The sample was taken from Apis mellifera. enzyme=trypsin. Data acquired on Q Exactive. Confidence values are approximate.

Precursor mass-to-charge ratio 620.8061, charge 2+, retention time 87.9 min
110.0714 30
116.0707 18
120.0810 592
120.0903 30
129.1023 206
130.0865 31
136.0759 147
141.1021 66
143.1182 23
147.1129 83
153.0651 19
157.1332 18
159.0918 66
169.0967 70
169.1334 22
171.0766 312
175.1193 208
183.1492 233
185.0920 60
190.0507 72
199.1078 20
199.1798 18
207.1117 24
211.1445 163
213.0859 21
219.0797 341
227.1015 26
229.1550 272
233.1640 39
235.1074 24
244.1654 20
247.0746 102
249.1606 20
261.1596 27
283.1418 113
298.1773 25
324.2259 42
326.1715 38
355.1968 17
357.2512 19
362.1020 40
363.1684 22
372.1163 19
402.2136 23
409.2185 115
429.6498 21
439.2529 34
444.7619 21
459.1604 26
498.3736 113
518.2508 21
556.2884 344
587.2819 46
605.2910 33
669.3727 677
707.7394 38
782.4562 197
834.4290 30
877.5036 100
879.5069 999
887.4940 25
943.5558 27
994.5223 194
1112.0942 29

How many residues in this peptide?
A total of 10 residues.

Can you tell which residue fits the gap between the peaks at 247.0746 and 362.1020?
The interval measures 115.0274 and matches aspartate (D), residue mass 115.0269.

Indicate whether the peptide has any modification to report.
No, none to report.

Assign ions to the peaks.
175.1193 → y(1) +R
409.2185 → y(3) +SF
556.2884 → y(4) +F
669.3727 → y(5) +L
782.4562 → y(6) +I
879.5069 → y(7) +P
247.0746 → b(2) +DM
362.1020 → b(3) +D
219.0797 → a(2)
183.1492 → int(PI-CO)
185.0920 → int(DP-CO)
207.1117 → int(FS-CO)
211.1445 → int(PI)
213.0859 → int(DP)
233.1640 → int(LF-CO)
235.1074 → int(FS)
261.1596 → int(LF)
324.2259 → int(PIL)
326.1715 → int(DPI)
439.2529 → int(DPIL)
120.0810 → immonium F

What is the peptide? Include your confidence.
{"DMDPILFSFR": 0.99}

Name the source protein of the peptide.
FERM domain-containing protein 5 isoform X1 (LOC727460, A0A7M7SSF6), residues 82 to 91.